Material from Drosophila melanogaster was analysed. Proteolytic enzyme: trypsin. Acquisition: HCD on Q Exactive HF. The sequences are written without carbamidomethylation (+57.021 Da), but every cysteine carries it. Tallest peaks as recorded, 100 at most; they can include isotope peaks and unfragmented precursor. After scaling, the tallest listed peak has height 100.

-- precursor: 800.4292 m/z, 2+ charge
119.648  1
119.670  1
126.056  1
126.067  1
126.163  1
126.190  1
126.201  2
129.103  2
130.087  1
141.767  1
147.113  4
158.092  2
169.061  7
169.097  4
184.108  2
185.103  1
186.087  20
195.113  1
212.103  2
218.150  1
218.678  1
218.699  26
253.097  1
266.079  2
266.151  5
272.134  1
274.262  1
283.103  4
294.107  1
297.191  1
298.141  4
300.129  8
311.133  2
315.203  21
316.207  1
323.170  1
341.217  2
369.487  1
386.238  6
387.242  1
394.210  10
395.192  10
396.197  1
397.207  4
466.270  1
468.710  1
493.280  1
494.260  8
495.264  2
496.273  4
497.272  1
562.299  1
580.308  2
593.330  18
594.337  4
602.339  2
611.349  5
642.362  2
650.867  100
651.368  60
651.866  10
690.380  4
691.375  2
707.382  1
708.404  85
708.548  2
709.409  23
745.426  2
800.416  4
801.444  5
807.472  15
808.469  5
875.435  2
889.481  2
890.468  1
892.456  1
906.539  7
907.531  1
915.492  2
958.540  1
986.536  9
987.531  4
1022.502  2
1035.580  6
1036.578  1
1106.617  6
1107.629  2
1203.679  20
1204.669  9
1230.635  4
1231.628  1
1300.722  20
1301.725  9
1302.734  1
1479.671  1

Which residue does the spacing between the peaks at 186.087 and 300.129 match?
Here the gap is 114.042, a match for asparagine (N) with its residue mass of 114.043.

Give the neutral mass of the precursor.
The value is 1598.844 Da, the product of (m/z − 1.00728) and 2.

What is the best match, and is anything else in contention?
* NANPPAEVVPPQAPAK (prob. 99%)

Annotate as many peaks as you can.
y13 2+ = 650.867, y7 = 708.404, y13 2+ 13C = 651.368, y7 13C = 709.409, y3 = 315.203, y13 = 1300.722, b2 = 186.087, y12 = 1203.679, y12-H2O 2+ = 593.330, y8 = 807.472, y13 2+ 13C2 = 651.866, internal PPAE = 395.192, internal PPQA = 394.210, y13 13C = 1301.725, b3 = 300.129, internal PPAEV = 494.260, y9 = 906.539, b2-NH3 = 169.061, y10 = 1035.580, y4 = 386.238, y11 = 1106.617, y6 = 611.349, internal PPA = 266.151, y8 13C = 808.469, b3-NH3 = 283.103, y1 = 147.113, internal PAEV = 397.207, internal PAE = 298.141, internal PA = 169.097, internal PAEVV = 496.273, a2 = 158.092, internal NP-CO = 184.108, internal NP = 212.103, y12 2+ = 602.339, b9-NH3 = 875.435, y1-H2O = 129.103, y11 13C = 1107.629, internal PPAEV 13C = 495.264, y7-NH3 = 691.375, b9 = 892.456, internal PAEVV 13C = 497.272, internal PPQ = 323.170, y10 13C = 1036.578, internal PPQAPA = 562.299, y13 13C2 = 1302.734, a3 = 272.134, y1-NH3 = 130.087, y2 = 218.150, internal PP = 195.113, y3-H2O = 297.191, y4 13C = 387.242, y3 13C = 316.207, internal PPAE 13C = 396.197